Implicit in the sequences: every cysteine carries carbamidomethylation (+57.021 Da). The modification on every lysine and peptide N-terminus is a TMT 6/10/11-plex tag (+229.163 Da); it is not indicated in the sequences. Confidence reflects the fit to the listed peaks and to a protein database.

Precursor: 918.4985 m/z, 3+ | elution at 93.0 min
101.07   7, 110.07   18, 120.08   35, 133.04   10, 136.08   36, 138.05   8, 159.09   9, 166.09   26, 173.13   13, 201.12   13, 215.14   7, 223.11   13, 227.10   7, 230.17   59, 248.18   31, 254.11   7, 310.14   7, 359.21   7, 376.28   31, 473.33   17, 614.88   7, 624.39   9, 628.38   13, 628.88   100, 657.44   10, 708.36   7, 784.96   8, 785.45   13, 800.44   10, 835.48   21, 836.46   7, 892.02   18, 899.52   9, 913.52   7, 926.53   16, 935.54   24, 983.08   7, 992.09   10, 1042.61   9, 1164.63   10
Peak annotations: imm. Q = 101.07 | imm. F = 120.08 | intact tag = 230.17 | y1 = 376.28 | y3 = 624.39 | b4 = 628.38
ID: AVVEVDESGTQAAAATGMVITFK (tentative, 60%) / another sequence or form (tentative, 40%)
Precursor neutral mass: 2752.474 Da

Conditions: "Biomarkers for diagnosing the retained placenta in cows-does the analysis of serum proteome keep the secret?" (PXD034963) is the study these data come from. The biological source of the sample is Bos taurus. Conditions of this sample: material: serum; time: 12-24 h after calving; mixed groups: retained placenta and physiologic puerperium samples plus pooled internal standard. The enzyme used for digestion was trypsin. Instrument used: Q Exactive.